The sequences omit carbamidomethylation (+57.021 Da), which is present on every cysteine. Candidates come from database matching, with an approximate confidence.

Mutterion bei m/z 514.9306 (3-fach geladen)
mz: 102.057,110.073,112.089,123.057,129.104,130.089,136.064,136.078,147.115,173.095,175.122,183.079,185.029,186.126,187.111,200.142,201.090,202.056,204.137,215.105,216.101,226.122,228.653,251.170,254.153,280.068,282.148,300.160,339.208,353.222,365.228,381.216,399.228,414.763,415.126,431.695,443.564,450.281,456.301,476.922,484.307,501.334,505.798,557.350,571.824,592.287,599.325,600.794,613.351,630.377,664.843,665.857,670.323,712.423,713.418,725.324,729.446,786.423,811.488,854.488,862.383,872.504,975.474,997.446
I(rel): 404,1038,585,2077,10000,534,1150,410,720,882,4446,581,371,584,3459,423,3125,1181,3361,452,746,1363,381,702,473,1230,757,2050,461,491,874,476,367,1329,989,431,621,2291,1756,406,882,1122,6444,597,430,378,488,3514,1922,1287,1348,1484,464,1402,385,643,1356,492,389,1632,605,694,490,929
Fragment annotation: 102.057 [immonium E]; 110.073 [immonium H]; 129.104 [y1-18]; 130.089 [y1-17]; 136.078 [immonium Y]; 147.115 [y1]; 186.126 [y2-18]; 187.111 [a2]; 204.137 [y2]; 215.105 [b2]; 431.695 [y7^2]; 443.564 [y11^3]; 592.287 [y10-17^2]; 600.794 [y10^2]; 664.843 [y11^2]; 670.323 [b11^2]; 725.324 [y6]; 862.383 [y7]; 975.474 [y8]
Rank 1: DVKPQIHENYDGK
Conf.: near certain
Modified residues: none
Precursor mass error: +14.6 ppm
Share of listed intensity explained: 35%
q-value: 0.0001
Protein match: Peptidase T (pepT, A0A1D2LGF3)
Residues: 88-100
Residues whose order the peaks leave open: D1-V2, P4-Q5, E8-D11

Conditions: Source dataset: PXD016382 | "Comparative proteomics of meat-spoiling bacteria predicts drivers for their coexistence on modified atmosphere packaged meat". The sample: material: bacterial cells; medium: meat simulation medium; time: exponential growth phase. Protein cleavage by trypsin. Peptides were fragmented with HCD and the spectra were recorded on Q Exactive HF-X.